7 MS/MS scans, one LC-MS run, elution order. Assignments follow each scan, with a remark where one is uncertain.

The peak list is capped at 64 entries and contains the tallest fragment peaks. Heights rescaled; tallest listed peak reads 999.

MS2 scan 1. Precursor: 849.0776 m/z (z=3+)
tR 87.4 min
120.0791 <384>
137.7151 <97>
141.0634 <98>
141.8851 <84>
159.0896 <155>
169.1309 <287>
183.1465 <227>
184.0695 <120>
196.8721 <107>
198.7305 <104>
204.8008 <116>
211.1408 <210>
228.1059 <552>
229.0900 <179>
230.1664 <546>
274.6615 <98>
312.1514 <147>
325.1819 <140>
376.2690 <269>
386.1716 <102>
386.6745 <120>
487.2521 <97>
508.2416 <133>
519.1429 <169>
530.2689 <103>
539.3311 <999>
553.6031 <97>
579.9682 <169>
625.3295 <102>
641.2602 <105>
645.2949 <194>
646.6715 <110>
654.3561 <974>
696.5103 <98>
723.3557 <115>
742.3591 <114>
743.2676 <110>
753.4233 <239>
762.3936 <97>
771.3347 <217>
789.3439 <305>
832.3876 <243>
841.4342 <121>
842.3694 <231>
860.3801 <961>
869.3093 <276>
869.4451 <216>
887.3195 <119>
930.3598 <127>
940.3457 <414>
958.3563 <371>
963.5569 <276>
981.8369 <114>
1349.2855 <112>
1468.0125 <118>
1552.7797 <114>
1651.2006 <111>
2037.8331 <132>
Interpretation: (tmt)-SS(ph)GSDGSAPINNSVIPVDYK(tmt)
Confidence in the match: tentative
Other candidates: (tmt)-SSGS(ph)DGSAPINNSVIPVDYK(tmt) (tentative); (tmt)-S(ph)SGSDGSAPINNSVIPVDYK(tmt) (speculative)
What each peak is for the first candidate:
120.0791 <384> (?)
137.7151 <97> (?)
141.0634 <98> (?)
141.8851 <84> (?)
159.0896 <155> (?)
169.1309 <287> (?)
183.1465 <227> (int. PI-CO)
184.0695 <120> (?)
196.8721 <107> (?)
198.7305 <104> (?)
204.8008 <116> (?)
211.1408 <210> (int. PI)
228.1059 <552> (?)
229.0900 <179> (int. NN)
230.1664 <546> (whole tag)
274.6615 <98> (?)
312.1514 <147> (int. PVD)
325.1819 <140> (int. PIN)
376.2690 <269> (y1)
386.1716 <102> (?)
386.6745 <120> (?)
487.2521 <97> (?)
508.2416 <133> (?)
519.1429 <169> (?)
530.2689 <103> (b4-H3PO4)
539.3311 <999> (y2)
553.6031 <97> (?)
579.9682 <169> (?)
625.3295 <102> (?)
641.2602 <105> (?)
645.2949 <194> (b5-H3PO4)
646.6715 <110> (?)
654.3561 <974> (y3)
696.5103 <98> (?)
723.3557 <115> (?)
742.3591 <114> (?)
743.2676 <110> (b5)
753.4233 <239> (y4)
762.3936 <97> (?)
771.3347 <217> (?)
789.3439 <305> (b7-H3PO4)
832.3876 <243> (?)
841.4342 <121> (?)
842.3694 <231> (?)
860.3801 <961> (b8-H3PO4)
869.3093 <276> (b7-H2O)
869.4451 <216> (?)
887.3195 <119> (b7)
930.3598 <127> (a8)
940.3457 <414> (b8-H2O)
958.3563 <371> (b8)
963.5569 <276> (y6)
981.8369 <114> (?)
1349.2855 <112> (?)
1468.0125 <118> (?)
1552.7797 <114> (?)
1651.2006 <111> (?)
2037.8331 <132> (?)

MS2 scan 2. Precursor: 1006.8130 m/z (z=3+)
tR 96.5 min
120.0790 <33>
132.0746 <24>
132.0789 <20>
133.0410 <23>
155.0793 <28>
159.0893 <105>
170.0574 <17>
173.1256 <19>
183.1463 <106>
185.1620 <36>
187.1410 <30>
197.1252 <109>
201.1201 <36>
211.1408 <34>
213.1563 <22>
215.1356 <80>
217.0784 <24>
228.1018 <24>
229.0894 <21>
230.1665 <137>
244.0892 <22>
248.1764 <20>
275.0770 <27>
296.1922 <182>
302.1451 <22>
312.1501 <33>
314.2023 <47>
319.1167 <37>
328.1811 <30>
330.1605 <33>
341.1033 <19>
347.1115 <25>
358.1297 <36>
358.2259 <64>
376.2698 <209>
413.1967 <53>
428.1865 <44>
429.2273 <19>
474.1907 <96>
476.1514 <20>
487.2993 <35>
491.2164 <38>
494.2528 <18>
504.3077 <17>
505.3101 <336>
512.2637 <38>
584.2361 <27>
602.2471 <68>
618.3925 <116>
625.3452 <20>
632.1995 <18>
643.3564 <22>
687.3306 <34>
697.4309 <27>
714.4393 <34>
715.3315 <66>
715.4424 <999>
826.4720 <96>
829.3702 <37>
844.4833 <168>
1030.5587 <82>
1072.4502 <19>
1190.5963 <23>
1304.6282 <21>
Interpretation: LTVIDTPGFGDQINNENC(cam)WEPIEK(tmt)
Confidence in the match: good
Other candidates: none found
Modifications: carbamidomethylation on C18 and a TMT 6/10/11-plex tag on K24
Chemical formula: C130[13C]4H205N32[15N]O44S
Calculated mass: 3017.4643 Da
What each peak is:
120.0790 <33> (imm(F))
132.0746 <24> (?)
132.0789 <20> (?)
133.0410 <23> (imm(C(cam)))
155.0793 <28> (int. PG)
159.0893 <105> (imm(W))
170.0574 <17> (?)
173.1256 <19> (int. TV-CO)
183.1463 <106> (int. PI-CO)
185.1620 <36> (int. VI-CO)
187.1410 <30> (a2)
197.1252 <109> (b2-H2O)
201.1201 <36> (int. TV)
211.1408 <34> (int. PI)
213.1563 <22> (int. VI)
215.1356 <80> (b2)
217.0784 <24> (int. DT)
228.1018 <24> (?)
229.0894 <21> (int. NN)
230.1665 <137> (whole tag)
244.0892 <22> (int. DQ)
248.1764 <20> (?)
275.0770 <27> (int. NC(cam))
296.1922 <182> (b3-H2O)
302.1451 <22> (int. PGF)
312.1501 <33> (int. IDT-H2O)
314.2023 <47> (b3)
319.1167 <37> (int. C(cam)W-CO)
328.1811 <30> (int. VID)
330.1605 <33> (int. IDT)
341.1033 <19> (?)
347.1115 <25> (int. C(cam)W)
358.1297 <36> (int. NNE)
358.2259 <64> (y4(2+))
376.2698 <209> (y1)
413.1967 <53> (?)
428.1865 <44> (?)
429.2273 <19> (int. TVID)
474.1907 <96> (int. PGFGD)
476.1514 <20> (int. C(cam)WE)
487.2993 <35> (y2-H2O)
491.2164 <38> (?)
494.2528 <18> (?)
504.3077 <17> (?)
505.3101 <336> (y2)
512.2637 <38> (?)
584.2361 <27> (?)
602.2471 <68> (int. PGFGDQ)
618.3925 <116> (y3)
625.3452 <20> (b6-H2O)
632.1995 <18> (?)
643.3564 <22> (b6)
687.3306 <34> (?)
697.4309 <27> (y4-H2O)
714.4393 <34> (?)
715.3315 <66> (?)
715.4424 <999> (y4)
826.4720 <96> (y5-H2O)
829.3702 <37> (?)
844.4833 <168> (y5)
1030.5587 <82> (y6)
1072.4502 <19> (?)
1190.5963 <23> (y7)
1304.6282 <21> (y8)

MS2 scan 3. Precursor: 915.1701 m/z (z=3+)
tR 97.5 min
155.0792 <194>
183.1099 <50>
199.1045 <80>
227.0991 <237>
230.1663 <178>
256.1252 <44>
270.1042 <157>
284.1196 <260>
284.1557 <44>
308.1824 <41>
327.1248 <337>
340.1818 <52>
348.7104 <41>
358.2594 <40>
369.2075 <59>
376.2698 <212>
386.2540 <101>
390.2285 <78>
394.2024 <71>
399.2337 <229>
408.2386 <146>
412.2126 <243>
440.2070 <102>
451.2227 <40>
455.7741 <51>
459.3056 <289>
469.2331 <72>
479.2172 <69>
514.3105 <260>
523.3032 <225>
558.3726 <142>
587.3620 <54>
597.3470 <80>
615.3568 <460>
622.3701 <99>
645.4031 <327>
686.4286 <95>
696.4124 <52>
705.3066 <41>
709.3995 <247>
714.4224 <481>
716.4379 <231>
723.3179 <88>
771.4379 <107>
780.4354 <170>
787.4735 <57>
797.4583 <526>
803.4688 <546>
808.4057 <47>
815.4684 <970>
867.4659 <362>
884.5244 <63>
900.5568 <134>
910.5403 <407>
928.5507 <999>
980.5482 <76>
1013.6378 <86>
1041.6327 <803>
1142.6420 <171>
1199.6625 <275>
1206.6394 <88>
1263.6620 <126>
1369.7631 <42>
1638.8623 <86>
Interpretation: (tmt)-GVQTVTLIPGDGIGPEISASVM(ox)K(tmt)
Confidence in the match: firm
Other candidates: none found
Modifications: a TMT 6/10/11-plex tag on the N-terminus, oxidation on M22 and a TMT 6/10/11-plex tag on K23
Chemical formula: C115[13C]8H209N27[15N]2O38S
Calculated mass: 2742.5243 Da
What each peak is:
155.0792 <194> (int. PG)
183.1099 <50> (?)
199.1045 <80> (int. PE-CO)
227.0991 <237> (int. PE)
230.1663 <178> (whole tag)
256.1252 <44> (?)
270.1042 <157> (int. PGD)
284.1196 <260> (int. GPE)
284.1557 <44> (?)
308.1824 <41> (?)
327.1248 <337> (int. PGDG)
340.1818 <52> (int. PEI)
348.7104 <41> (?)
358.2594 <40> (a2)
369.2075 <59> (?)
376.2698 <212> (y1)
386.2540 <101> (b2)
390.2285 <78> (?)
394.2024 <71> (?)
399.2337 <229> (?)
408.2386 <146> (?)
412.2126 <243> (?)
440.2070 <102> (int. PGDGI)
451.2227 <40> (?)
455.7741 <51> (?)
459.3056 <289> (y2-CH4SO)
469.2331 <72> (?)
479.2172 <69> (?)
514.3105 <260> (b3)
523.3032 <225> (y2)
558.3726 <142> (y3-CH4SO)
587.3620 <54> (a4)
597.3470 <80> (b4-H2O)
615.3568 <460> (b4)
622.3701 <99> (y3)
645.4031 <327> (y4-CH4SO)
686.4286 <95> (a5)
696.4124 <52> (b5-H2O)
705.3066 <41> (?)
709.3995 <247> (y4)
714.4224 <481> (b5)
716.4379 <231> (y5-CH4SO)
723.3179 <88> (?)
771.4379 <107> (?)
780.4354 <170> (y5)
787.4735 <57> (a6)
797.4583 <526> (b6-H2O)
803.4688 <546> (y6-CH4SO)
808.4057 <47> (?)
815.4684 <970> (b6)
867.4659 <362> (y6)
884.5244 <63> (?)
900.5568 <134> (a7)
910.5403 <407> (b7-H2O)
928.5507 <999> (b7)
980.5482 <76> (y7)
1013.6378 <86> (a8)
1041.6327 <803> (b8)
1142.6420 <171> (y9-CH4SO)
1199.6625 <275> (y10-CH4SO)
1206.6394 <88> (y9)
1263.6620 <126> (y10)
1369.7631 <42> (y12-CH4SO)
1638.8623 <86> (y15-CH4SO)

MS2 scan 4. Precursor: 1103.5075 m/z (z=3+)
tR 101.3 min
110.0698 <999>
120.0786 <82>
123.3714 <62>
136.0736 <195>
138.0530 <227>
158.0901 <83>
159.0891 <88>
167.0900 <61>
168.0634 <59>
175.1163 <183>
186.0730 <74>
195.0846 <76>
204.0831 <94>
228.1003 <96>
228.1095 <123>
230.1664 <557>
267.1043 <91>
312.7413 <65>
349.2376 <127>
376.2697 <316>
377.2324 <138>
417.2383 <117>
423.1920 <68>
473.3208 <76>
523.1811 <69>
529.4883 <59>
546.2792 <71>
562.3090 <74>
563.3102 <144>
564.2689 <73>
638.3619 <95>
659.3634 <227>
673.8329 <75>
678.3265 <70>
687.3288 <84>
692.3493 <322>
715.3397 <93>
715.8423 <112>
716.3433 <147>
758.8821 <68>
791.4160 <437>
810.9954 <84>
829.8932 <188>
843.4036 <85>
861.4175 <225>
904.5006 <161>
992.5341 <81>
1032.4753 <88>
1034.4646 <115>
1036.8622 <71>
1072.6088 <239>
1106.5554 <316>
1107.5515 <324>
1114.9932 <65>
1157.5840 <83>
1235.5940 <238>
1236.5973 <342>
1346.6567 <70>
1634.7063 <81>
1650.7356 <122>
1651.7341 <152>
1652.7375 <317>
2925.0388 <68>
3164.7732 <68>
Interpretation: (tmt)-FWEVISDEHGIDPSGNYVGDSDLQ(deam)LER at M+1
Confidence in the match: tentative
Other candidates: (tmt)-FWEVISDEHGIDPSGN(deam)YVGDSDLQ(deam)LER (speculative)
What each peak is for the first candidate:
110.0698 <999> (imm(H))
120.0786 <82> (imm(F))
123.3714 <62> (?)
136.0736 <195> (imm(Y))
138.0530 <227> (?)
158.0901 <83> (y1-NH3)
159.0891 <88> (imm(W))
167.0900 <61> (int. HG-CO)
168.0634 <59> (?)
175.1163 <183> (y1)
186.0730 <74> (?)
195.0846 <76> (int. HG)
204.0831 <94> (?)
228.1003 <96> (?)
228.1095 <123> (?)
230.1664 <557> (whole tag)
267.1043 <91> (int. EH)
312.7413 <65> (?)
349.2376 <127> (a1)
376.2697 <316> (?)
377.2324 <138> (b1)
417.2383 <117> (y3)
423.1920 <68> (int. HGID)
473.3208 <76> (?)
523.1811 <69> (?)
529.4883 <59> (?)
546.2792 <71> (y4)
562.3090 <74> (?)
563.3102 <144> (b2)
564.2689 <73> (?)
638.3619 <95> (?)
659.3634 <227> (y5)
673.8329 <75> (?)
678.3265 <70> (?)
687.3288 <84> (?)
692.3493 <322> (b3)
715.3397 <93> (b10(2+))
715.8423 <112> (b10(2+) 13C)
716.3433 <147> (b10(2+) 13C2)
758.8821 <68> (?)
791.4160 <437> (b4)
810.9954 <84> (?)
829.8932 <188> (?)
843.4036 <85> (y7-H2O)
861.4175 <225> (y7)
904.5006 <161> (b5)
992.5341 <81> (?)
1032.4753 <88> (?)
1034.4646 <115> (?)
1036.8622 <71> (?)
1072.6088 <239> (?)
1106.5554 <316> (b7)
1107.5515 <324> (b7 13C)
1114.9932 <65> (?)
1157.5840 <83> (?)
1235.5940 <238> (b8)
1236.5973 <342> (b8 13C)
1346.6567 <70> (?)
1634.7063 <81> (?)
1650.7356 <122> (y15)
1651.7341 <152> (y15 13C)
1652.7375 <317> (?)
2925.0388 <68> (?)
3164.7732 <68> (?)

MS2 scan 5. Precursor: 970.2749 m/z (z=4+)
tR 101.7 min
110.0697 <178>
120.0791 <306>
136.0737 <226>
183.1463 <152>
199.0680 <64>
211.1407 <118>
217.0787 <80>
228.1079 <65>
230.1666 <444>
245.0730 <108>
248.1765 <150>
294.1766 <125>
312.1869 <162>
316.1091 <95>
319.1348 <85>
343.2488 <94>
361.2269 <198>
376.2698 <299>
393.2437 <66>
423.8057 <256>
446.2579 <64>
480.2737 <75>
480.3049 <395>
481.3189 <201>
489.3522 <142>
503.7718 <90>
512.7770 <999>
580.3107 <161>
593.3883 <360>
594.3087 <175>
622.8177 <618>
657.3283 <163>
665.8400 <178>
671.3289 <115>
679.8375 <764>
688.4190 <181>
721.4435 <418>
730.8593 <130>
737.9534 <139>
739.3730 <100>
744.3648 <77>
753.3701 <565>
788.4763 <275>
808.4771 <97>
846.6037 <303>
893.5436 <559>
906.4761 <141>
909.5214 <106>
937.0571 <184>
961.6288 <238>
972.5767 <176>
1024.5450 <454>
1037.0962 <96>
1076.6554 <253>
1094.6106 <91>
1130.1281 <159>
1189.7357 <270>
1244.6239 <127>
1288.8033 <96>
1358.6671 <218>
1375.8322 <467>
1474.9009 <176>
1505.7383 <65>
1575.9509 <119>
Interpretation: (tmt)-LHLQSTDYGNFLAN(deam)EASPLTVSVIDDK(tmt)LK(tmt) at M+1
Confidence in the match: good
Other candidates: none found
Modifications: a TMT 6/10/11-plex tag on the N-terminus, deamidation on N14, a TMT 6/10/11-plex tag on K27 and a TMT 6/10/11-plex tag on K29
Chemical formula: C166[13C]12H285N38[15N]3O54
Calculated mass: 3876.1129 Da
What each peak is:
110.0697 <178> (imm(H))
120.0791 <306> (imm(F))
136.0737 <226> (imm(Y))
183.1463 <152> (int. PL-CO)
199.0680 <64> (int. TD-H2O)
211.1407 <118> (int. PL)
217.0787 <80> (int. TD)
228.1079 <65> (?)
230.1666 <444> (whole tag)
245.0730 <108> (int. N(deam)E)
248.1765 <150> (?)
294.1766 <125> (int. PLT-H2O)
312.1869 <162> (int. PLT)
316.1091 <95> (int. AN(deam)E)
319.1348 <85> (int. GNF)
343.2488 <94> (b1)
361.2269 <198> (b4(2+))
376.2698 <299> (y1)
393.2437 <66> (?)
423.8057 <256> (y3(2+))
446.2579 <64> (b6-H2O(2+))
480.2737 <75> (?)
480.3049 <395> (b2)
481.3189 <201> (y4(2+))
489.3522 <142> (y2)
503.7718 <90> (b7-H2O(2+))
512.7770 <999> (b7(2+))
580.3107 <161> (?)
593.3883 <360> (b3)
594.3087 <175> (b8(2+))
622.8177 <618> (b9(2+))
657.3283 <163> (?)
665.8400 <178> (?)
671.3289 <115> (b10-NH3(2+))
679.8375 <764> (b10(2+))
688.4190 <181> (y8(2+))
721.4435 <418> (b4)
730.8593 <130> (?)
737.9534 <139> (y9(2+))
739.3730 <100> (?)
744.3648 <77> (b11-H2O(2+))
753.3701 <565> (b11(2+))
788.4763 <275> (y10(2+))
808.4771 <97> (b5)
846.6037 <303> (y3)
893.5436 <559> (y12(2+))
906.4761 <141> (?)
909.5214 <106> (b6)
937.0571 <184> (y13(2+))
961.6288 <238> (y4)
972.5767 <176> (y14(2+))
1024.5450 <454> (b7)
1037.0962 <96> (y15(2+))
1076.6554 <253> (y5)
1094.6106 <91> (y16(2+))
1130.1281 <159> (y17(2+))
1189.7357 <270> (y6)
1244.6239 <127> (b9)
1288.8033 <96> (y7)
1358.6671 <218> (b10)
1375.8322 <467> (y8)
1474.9009 <176> (y9)
1505.7383 <65> (b11)
1575.9509 <119> (y10)

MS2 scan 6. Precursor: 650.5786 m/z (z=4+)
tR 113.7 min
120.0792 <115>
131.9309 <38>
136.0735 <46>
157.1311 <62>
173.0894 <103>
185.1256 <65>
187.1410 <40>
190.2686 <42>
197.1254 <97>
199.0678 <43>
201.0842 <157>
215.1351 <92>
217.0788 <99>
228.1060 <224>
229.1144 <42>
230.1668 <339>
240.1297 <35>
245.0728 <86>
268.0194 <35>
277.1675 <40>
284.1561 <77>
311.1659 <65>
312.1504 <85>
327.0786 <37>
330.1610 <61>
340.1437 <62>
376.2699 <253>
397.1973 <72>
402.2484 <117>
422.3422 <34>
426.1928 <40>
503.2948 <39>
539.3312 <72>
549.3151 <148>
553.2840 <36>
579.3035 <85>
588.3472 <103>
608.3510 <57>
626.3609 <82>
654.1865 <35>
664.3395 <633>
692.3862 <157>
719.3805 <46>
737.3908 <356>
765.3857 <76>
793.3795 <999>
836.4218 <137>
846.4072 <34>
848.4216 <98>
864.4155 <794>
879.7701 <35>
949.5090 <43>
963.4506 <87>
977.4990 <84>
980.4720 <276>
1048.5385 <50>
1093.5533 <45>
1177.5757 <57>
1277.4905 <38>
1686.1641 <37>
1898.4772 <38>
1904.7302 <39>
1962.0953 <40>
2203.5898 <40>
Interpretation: (tmt)-TAFDEAIAELDTLNEE(-h2o)SYK(tmt)
Confidence in the match: tentative
Other candidates: (tmt)-TAFDEAIAELDTLNEES(-h2o)YK(tmt) (tentative)
What each peak is for the first candidate:
120.0792 <115> (imm(F))
131.9309 <38> (?)
136.0735 <46> (imm(Y))
157.1311 <62> (int. AI-CO)
173.0894 <103> (int. EA-CO)
185.1256 <65> (int. AI)
187.1410 <40> (int. TL-CO)
190.2686 <42> (?)
197.1254 <97> (int. TL-H2O)
199.0678 <43> (int. E(-h2o)S)
201.0842 <157> (int. EA)
215.1351 <92> (int. TL)
217.0788 <99> (int. DT)
228.1060 <224> (?)
229.1144 <42> (int. LD)
230.1668 <339> (whole tag)
240.1297 <35> (?)
245.0728 <86> (int. DE)
268.0194 <35> (?)
277.1675 <40> (?)
284.1561 <77> (?)
311.1659 <65> (?)
312.1504 <85> (int. LDT-H2O)
327.0786 <37> (?)
330.1610 <61> (int. LDT)
340.1437 <62> (?)
376.2699 <253> (y1)
397.1973 <72> (?)
402.2484 <117> (b2)
422.3422 <34> (?)
426.1928 <40> (?)
503.2948 <39> (?)
539.3312 <72> (y2)
549.3151 <148> (b3)
553.2840 <36> (?)
579.3035 <85> (?)
588.3472 <103> (?)
608.3510 <57> (y3-H2O)
626.3609 <82> (y3)
654.1865 <35> (?)
664.3395 <633> (b4)
692.3862 <157> (?)
719.3805 <46> (y4-H2O)
737.3908 <356> (y4)
765.3857 <76> (a5)
793.3795 <999> (b5)
836.4218 <137> (a6)
846.4072 <34> (b6-H2O)
848.4216 <98> (y5-H2O)
864.4155 <794> (b6)
879.7701 <35> (?)
949.5090 <43> (a7)
963.4506 <87> (y6-NH3)
977.4990 <84> (b7)
980.4720 <276> (y6)
1048.5385 <50> (b8)
1093.5533 <45> (y7)
1177.5757 <57> (b9)
1277.4905 <38> (?)
1686.1641 <37> (?)
1898.4772 <38> (?)
1904.7302 <39> (?)
1962.0953 <40> (?)
2203.5898 <40> (?)

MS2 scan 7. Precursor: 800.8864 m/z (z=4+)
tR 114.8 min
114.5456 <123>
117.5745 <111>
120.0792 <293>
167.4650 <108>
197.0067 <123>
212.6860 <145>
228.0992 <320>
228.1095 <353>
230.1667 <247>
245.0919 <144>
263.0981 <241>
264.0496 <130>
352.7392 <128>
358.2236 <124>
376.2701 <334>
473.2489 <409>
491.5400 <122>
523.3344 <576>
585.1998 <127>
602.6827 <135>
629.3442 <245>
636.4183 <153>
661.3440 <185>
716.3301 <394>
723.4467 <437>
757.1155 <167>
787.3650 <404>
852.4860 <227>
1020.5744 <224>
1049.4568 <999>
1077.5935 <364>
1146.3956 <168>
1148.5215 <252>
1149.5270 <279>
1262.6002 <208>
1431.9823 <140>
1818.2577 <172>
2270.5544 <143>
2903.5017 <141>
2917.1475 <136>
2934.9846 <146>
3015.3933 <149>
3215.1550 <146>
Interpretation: (tmt)-QN(deam)QDAFDVIITDSSDPM(ox)GPAESLFK(tmt)
Confidence in the match: good
Other candidates: none found
Modifications: a TMT 6/10/11-plex tag on the N-terminus, deamidation on N2, oxidation on M17 and a TMT 6/10/11-plex tag on K25
Chemical formula: C134[13C]8H220N30[15N]2O49S
Calculated mass: 3199.5637 Da
What each peak is:
114.5456 <123> (?)
117.5745 <111> (?)
120.0792 <293> (imm(F))
167.4650 <108> (?)
197.0067 <123> (?)
212.6860 <145> (?)
228.0992 <320> (?)
228.1095 <353> (?)
230.1667 <247> (whole tag)
245.0919 <144> (int. PM(ox))
263.0981 <241> (int. FD)
264.0496 <130> (?)
352.7392 <128> (?)
358.2236 <124> (b1)
376.2701 <334> (y1)
473.2489 <409> (b2)
491.5400 <122> (?)
523.3344 <576> (y2)
585.1998 <127> (?)
602.6827 <135> (?)
629.3442 <245> (y10-CH4SO(2+))
636.4183 <153> (y3)
661.3440 <185> (y10(2+))
716.3301 <394> (b4)
723.4467 <437> (y4)
757.1155 <167> (?)
787.3650 <404> (b5)
852.4860 <227> (y5)
1020.5744 <224> (y7)
1049.4568 <999> (b7)
1077.5935 <364> (y8)
1146.3956 <168> (?)
1148.5215 <252> (b8)
1149.5270 <279> (b8 13C)
1262.6002 <208> (?)
1431.9823 <140> (?)
1818.2577 <172> (?)
2270.5544 <143> (?)
2903.5017 <141> (?)
2917.1475 <136> (?)
2934.9846 <146> (?)
3015.3933 <149> (?)
3215.1550 <146> (?)

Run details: Sample from Mus musculus. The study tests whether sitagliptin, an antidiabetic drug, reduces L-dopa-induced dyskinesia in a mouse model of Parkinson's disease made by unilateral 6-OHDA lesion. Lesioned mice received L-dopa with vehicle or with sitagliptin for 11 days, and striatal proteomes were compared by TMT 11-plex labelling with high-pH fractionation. Striatal proteins digested on S-Trap with trypsin/LysC, TMT 11-plex labelled, pooled, high-pH reversed-phase fractionated into 24 fractions; nanoLC on C18 with Orbitrap Exploris 240 plus FAIMS Pro (CV -45/-60), HCD MS/MS. Conditions of this sample: run type: fraction series; material: striatum; mixed conditions: vehicle + L-dopa and sitagliptin + L-dopa; fraction: fraction 09. Enzymatic digestion was performed using trypsin. Tandem mass spectra were obtained on Orbitrap Exploris 240 by means of HCD fragmentation.